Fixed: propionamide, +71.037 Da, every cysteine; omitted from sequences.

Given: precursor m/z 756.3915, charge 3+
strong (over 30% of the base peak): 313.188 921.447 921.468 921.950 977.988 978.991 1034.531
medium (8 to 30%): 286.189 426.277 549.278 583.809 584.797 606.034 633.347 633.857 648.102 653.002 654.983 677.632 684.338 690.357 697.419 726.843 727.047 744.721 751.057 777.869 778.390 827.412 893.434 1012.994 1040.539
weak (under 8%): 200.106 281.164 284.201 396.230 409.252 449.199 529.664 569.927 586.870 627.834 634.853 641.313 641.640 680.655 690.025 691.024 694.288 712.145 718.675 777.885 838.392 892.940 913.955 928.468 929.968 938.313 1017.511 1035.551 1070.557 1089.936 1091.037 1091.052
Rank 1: AQLLGMVCDVRPQVHPNYR
Certainty: high
Next best: nothing close
Modified residues: only the fixed ones; Molecular formula: C98H159N31O27S2; Theoretical neutral mass: 2266.1463 Da; Precursor error: +2.8 ppm; Share of listed intensity explained: 41%; Bonds covered: 9 of 18; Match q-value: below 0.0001; Source protein: V-type proton ATPase subunit G 2 (ATP6V1G2, O95670); Observed mass: 2266.153 Da; Peptide ends: one end was not made by the enzyme; Stretches of unproven order: A1-Q2, C8-D9, R11-H15, P16-R19
Assigned peaks: {"b2": 200.106, "b3": 313.188, "b4-NH3": 409.252, "b4": 426.277, "y4": 549.278, "y9++": 583.809, "y10++": 633.347, "y17+++": 690.025, "y12++": 777.885, "y13++": 827.412, "y14++": 892.940, "y15++": 921.447, "y15++ isotope": 921.950, "y16++": 977.988, "y17++": 1034.531}

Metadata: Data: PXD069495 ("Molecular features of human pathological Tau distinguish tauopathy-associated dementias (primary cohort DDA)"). The sample originates from Homo sapiens. Sample conditions: material: cerebral cortex; clinical group: chronic traumatic encephalopathy; extract: sarkosyl-insoluble fraction. Digestion was done with trypsin. Instrument = timsTOF Pro.